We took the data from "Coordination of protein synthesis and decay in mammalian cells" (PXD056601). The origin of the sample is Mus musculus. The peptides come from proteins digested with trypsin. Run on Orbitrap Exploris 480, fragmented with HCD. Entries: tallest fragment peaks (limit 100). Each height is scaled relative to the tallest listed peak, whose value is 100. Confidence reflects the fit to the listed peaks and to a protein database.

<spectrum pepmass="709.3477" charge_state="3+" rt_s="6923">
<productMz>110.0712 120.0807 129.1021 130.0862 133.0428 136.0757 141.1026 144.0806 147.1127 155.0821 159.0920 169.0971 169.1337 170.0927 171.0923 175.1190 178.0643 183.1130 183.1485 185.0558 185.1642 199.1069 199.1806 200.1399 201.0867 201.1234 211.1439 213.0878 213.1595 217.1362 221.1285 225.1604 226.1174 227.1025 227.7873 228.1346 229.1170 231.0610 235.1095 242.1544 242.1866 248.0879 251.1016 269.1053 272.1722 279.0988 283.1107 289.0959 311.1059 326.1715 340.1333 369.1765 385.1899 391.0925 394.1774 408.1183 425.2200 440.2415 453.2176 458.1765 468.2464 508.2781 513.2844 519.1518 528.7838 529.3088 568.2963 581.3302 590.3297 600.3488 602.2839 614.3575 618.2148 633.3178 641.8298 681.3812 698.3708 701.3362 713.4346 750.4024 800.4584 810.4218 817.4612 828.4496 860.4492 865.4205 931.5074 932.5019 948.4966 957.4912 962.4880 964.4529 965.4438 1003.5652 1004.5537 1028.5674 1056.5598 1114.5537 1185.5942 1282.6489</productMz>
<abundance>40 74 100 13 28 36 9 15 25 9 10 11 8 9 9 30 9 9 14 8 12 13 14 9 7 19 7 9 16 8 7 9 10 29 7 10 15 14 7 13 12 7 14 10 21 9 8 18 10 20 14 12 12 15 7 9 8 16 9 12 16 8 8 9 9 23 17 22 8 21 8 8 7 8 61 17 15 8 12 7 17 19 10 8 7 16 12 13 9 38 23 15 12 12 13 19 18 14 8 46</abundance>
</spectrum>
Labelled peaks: 175.1190: y1 | 440.2415: y3 | 568.2963: y4 | 681.3812: y5 | 810.4218: y6 | 957.4912: y7 | 1056.5598: y8 | 528.7838: y8^2 | 1185.5942: y9 | 1282.6489: y10 | 641.8298: y10^2 | 698.3708: y11^2 | 948.4966: y15^2 | 231.0610: b2 | 391.0925: b3 | 519.1518: b4 | 618.2148: b5 | 633.3178: y10-17^2 | 326.1715: PEV internal | 602.2839: PEVFE internal | 110.0712: imm H | 120.0807: imm F | 133.0428: imm C(cam)
Best candidate: DDC(cam)QVILPEVFEIQHQR
Conf.: near certain, 99%
Elemental formula: C92H144N26O30S
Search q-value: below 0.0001
Protein: Microtubule-actin cross-linking factor 1, isoforms 1/2/3/4 (Macf1, Q9QXZ0)
Position in protein: 2001-2017
Taxon: Mus musculus
Measured neutral mass: 2125.021 Da